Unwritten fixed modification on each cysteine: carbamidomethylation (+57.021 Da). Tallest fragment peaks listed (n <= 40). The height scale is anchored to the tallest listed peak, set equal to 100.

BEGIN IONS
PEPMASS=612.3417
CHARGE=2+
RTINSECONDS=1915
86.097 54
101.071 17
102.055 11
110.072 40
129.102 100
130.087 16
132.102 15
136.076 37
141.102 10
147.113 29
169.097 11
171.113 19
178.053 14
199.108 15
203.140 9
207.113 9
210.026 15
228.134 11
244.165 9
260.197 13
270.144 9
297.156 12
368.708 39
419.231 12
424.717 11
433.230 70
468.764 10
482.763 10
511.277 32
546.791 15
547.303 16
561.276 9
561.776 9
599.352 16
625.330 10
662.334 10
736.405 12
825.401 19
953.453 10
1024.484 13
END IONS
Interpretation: KTNAALHEVGAL [secure, 99%]
Mods: none; Formula: C53H90N16O17; Theoretical neutral mass: 1222.6670 Da; Mass error: +1.5 ppm; Bonds covered: 6 of 11; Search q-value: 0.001; Neutral mass: 1222.669 Da; Order not fixed by the main ion series: K1-L6
Fragment assignments:
433.23	b(8)^2
86.10	imm(L/I)
110.07	imm(H)
368.71	b(7)^2
511.28	b(10)^2
599.35	b(6)
132.10	y(1)
546.79	b(11)^2
736.41	b(7)
102.06	imm(E)
424.72	b(8)-NH3^2
228.13	int VGA
625.33	y(6)
482.76	b(9)^2
203.14	y(2)
Probable second peptide in the scan: TPAQYDASELK (2+, m/z 611.80): y(1) 147.11, b(2) 199.11, y(2) 260.20, b(3) 270.14, y(6) 662.33, y(7) 825.40, y(8) 953.45

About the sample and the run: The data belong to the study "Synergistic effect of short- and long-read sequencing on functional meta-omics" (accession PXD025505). Experimental condition: organism: human gut metagenome; material: feces; clinical group: healthy; extract: protein fraction from sequential DNA/RNA/protein extraction, in-gel tryptic digest. Digested with trypsin. Tandem mass spectra were obtained on Q Exactive HF.